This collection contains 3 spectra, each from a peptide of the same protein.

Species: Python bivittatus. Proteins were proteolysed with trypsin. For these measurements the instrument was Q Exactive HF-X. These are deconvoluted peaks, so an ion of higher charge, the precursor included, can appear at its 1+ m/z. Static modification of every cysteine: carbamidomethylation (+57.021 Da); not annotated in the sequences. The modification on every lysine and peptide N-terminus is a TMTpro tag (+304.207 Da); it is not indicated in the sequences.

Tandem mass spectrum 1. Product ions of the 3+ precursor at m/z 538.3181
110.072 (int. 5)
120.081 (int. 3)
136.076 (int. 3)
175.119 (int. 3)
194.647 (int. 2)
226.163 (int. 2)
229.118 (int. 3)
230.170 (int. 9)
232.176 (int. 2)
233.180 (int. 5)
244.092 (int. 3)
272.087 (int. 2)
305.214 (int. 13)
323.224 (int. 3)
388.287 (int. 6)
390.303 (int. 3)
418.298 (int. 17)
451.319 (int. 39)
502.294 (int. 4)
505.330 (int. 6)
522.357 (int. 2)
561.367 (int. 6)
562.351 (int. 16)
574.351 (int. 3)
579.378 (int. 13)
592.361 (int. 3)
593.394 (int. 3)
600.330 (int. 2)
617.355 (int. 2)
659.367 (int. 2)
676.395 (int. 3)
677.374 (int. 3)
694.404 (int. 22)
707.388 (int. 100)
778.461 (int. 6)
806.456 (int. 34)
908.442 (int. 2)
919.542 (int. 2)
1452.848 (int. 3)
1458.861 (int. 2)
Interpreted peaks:
226.163,y1++
229.118,internal-ID
244.092,internal-DQ
305.214,whole tag
390.303,a1
418.298,b1
451.319,y1
502.294,y6-H2O++
505.330,b2
561.367,y2-H2O
562.351,y2-NH3
574.351,b3-H2O
579.378,y2
592.361,b3
676.395,y3-H2O
677.374,y3-NH3
694.404,y3
707.388,b4
778.461,a5
806.456,b5
919.542,b6
Leading candidate: ISSDVIDQK
Probability: 0.99

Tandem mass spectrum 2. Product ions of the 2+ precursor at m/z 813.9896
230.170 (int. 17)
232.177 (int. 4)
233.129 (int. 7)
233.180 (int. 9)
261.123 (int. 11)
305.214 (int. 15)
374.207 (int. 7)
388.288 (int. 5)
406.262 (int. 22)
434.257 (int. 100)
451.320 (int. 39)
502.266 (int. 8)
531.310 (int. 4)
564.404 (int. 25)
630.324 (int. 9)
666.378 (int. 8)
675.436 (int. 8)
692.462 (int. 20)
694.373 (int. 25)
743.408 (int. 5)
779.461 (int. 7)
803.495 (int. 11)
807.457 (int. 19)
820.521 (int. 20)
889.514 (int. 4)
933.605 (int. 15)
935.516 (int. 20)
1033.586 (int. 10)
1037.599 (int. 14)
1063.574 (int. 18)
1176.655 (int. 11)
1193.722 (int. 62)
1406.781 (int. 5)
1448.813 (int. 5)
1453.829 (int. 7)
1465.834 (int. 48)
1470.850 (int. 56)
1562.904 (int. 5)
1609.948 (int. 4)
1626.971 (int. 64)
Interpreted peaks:
233.129,internal-PY-CO
261.123,internal-PY
305.214,whole tag
374.207,internal-PYL
406.262,a1
434.257,b1
451.320,y1
502.266,internal-PYLQ
531.310,b2
564.404,y2
630.324,internal-PYLQQ
666.378,a3
675.436,y3-NH3
692.462,y3
694.373,b3
743.408,internal-PYLQQL
779.461,a4
803.495,y4-NH3
807.457,b4
820.521,y4
933.605,y5
935.516,b5
1063.574,b6
1176.655,b7
1193.722,y7
1626.971,precursor
Leading candidate: EPYLQQLK
Probability: 0.99

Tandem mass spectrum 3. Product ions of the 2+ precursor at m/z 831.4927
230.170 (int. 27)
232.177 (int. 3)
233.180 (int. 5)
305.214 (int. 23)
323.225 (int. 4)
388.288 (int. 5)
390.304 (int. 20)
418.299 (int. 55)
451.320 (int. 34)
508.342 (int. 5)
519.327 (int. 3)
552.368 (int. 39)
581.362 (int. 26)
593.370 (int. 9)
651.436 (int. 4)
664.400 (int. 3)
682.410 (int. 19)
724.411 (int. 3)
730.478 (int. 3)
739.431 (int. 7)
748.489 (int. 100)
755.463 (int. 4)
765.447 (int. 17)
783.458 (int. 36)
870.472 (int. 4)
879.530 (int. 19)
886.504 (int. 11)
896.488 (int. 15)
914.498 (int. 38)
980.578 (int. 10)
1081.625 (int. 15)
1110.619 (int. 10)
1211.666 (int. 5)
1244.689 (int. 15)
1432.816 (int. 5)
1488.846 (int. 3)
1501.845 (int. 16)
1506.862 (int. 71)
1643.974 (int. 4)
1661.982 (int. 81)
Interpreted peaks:
305.214,whole tag
390.304,a1
418.299,b1
451.320,y1
552.368,y2
581.362,b2
651.436,y3
664.400,b3-H2O
682.410,b3
730.478,y4-H2O
748.489,y4
755.463,a4
765.447,b4-H2O
783.458,b4
879.530,y5
886.504,a5
896.488,b5-H2O
914.498,b5
980.578,y6
1081.625,y7
1110.619,b7
1211.666,b8
1244.689,y8
1661.982,precursor
Leading candidate: LYTTMPVTK
Probability: 0.99

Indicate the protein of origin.
Eukaryotic translation initiation factor 3 subunit L (EIF3L, A0A9F2R2R4).

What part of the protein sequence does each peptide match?
ISSDVIDQK (78-86), EPYLQQLK (437-444), LYTTMPVTK (465-473).

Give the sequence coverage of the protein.
26 of 563 residues; coverage 5%.